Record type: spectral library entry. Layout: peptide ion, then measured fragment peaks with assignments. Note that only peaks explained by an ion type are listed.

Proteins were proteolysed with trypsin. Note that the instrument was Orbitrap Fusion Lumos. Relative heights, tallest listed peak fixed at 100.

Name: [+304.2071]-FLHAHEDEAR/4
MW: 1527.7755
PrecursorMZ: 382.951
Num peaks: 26
110.071 89 Imm-H
120.081 42 Imm-F
175.119 29 y1
181.108 23 internal HA-CO
209.103 34 internal HA
229.129 8 y2-NH3
246.156 38 y2
251.151 7 internal LH
305.214 58 intact tag
351.715 14 b3++
357.188 17 y3-H2O
375.199 48 y3
378.667 23 y6++
414.186 11 y7++
424.289 44 a1
452.283 100 b1
482.715 24 y8++
490.225 42 y4
565.366 59 b2
601.259 18 y5-H2O
619.266 41 y5
674.431 11 a3
702.427 24 b3
756.326 39 y6
773.464 15 b4
827.367 34 y7
Chance of being right: 0.99

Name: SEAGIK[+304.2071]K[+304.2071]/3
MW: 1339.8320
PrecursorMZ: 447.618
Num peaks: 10
189.087 48 a2
217.082 53 b2
288.119 10 b3
305.214 34 intact tag
345.141 9 b4
442.315 100 y2++
451.320 81 y1
498.856 17 y3++
527.367 41 y4++
562.886 36 y5++
Chance of being right: 0.99

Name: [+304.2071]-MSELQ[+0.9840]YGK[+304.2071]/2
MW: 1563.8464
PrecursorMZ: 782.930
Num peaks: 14
305.214 43 intact tag
408.258 14 a1
436.256 50 b1
451.320 42 y1
508.340 48 y2
652.330 54 b3
671.406 46 y3
765.414 38 b4
800.453 42 y4
894.454 100 b5
913.535 18 y5
1057.509 27 b6
1114.546 16 b7
1129.607 41 y7
Chance of being right: 0.99